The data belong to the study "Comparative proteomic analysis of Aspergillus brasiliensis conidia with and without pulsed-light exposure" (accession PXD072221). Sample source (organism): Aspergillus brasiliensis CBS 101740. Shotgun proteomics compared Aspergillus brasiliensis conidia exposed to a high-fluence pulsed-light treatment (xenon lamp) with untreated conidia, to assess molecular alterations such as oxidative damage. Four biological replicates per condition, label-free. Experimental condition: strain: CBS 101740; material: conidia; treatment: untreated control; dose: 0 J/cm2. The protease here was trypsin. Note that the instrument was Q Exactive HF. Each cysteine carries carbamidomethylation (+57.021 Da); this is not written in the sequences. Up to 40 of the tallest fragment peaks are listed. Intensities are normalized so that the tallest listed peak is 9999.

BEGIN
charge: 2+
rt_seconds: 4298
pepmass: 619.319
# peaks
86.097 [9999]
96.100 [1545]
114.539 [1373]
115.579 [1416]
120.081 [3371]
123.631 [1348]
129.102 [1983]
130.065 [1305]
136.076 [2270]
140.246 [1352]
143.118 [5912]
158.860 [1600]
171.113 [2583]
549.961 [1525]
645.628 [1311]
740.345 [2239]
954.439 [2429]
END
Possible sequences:
1. GILDVVDSYEK [0.90]
Matched intensity: 63% | Cleavages seen: 3 of 10 | Protein match: Uncharacterized protein (ASPBRDRAFT_51720, A0A1L9UWX1) | Organism: Aspergillus brasiliensis | Neutral mass: 1236.623 Da
Ion assignments: 86.097 (L/I immonium); 129.102 (y1-H2O); 136.076 (Y immonium); 143.118 (a2); 171.113 (b2); 740.345 (y6); 954.439 (y8)